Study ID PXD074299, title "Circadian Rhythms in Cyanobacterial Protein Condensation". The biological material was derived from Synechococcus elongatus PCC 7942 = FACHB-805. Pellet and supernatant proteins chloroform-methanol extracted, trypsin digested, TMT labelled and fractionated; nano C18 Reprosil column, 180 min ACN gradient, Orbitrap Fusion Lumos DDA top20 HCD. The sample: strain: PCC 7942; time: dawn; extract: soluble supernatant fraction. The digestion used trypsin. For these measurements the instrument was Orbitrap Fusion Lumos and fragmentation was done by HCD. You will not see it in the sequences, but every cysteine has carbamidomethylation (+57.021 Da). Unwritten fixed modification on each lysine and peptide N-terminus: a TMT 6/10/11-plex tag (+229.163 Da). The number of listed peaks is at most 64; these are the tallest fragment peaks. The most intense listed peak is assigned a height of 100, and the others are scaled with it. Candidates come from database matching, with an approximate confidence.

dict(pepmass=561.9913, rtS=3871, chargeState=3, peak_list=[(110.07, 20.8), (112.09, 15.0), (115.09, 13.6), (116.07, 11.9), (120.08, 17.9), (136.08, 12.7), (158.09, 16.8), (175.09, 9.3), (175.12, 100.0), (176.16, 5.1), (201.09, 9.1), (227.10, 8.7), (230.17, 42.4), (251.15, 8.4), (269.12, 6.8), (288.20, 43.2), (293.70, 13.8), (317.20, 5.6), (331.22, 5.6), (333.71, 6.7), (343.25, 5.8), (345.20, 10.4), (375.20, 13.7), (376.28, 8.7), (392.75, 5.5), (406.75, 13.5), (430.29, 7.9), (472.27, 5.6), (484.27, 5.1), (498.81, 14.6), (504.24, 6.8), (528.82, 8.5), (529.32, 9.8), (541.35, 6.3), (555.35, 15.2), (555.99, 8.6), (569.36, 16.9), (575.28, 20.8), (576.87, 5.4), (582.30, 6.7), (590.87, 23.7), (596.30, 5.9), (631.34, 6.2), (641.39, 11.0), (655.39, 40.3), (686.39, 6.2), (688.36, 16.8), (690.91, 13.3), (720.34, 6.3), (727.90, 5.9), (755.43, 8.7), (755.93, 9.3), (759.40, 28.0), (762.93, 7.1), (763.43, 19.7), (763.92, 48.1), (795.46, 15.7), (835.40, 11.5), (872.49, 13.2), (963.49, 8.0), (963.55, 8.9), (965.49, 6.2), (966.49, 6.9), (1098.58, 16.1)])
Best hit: TVRPEIAIAEAER
Posterior probability: 0.99
Lower-ranked matches: none close
Monoisotopic mass: 1682.9518 Da
Share of listed intensity explained: 57%
Stretches of unproven order: P4-E5
Assignments: 112.09 is immonium R-NH3, 158.09 is y1-NH3+, 175.12 is y1+, 201.09 is internal AE, 227.10 is internal PE, 230.17 is cleaved tag, 293.70 is b3++, 331.22 is b1+, 333.71 is b4-NH3++, 375.20 is y3+, 406.75 is b5++, 430.29 is b2+, 498.81 is b7++, 504.24 is y4+, 555.35 is b8++, 555.99 is parent-H2O+++, 569.36 is b3-NH3+, 575.28 is y5+, 590.87 is b9++, 655.39 is b10++, 688.36 is y6+, 690.91 is b11++, 755.43 is b12++, 755.93 is b12++ 13C, 759.40 is y7+, 795.46 is b5-NH3+, 872.49 is y8+, 1098.58 is y10+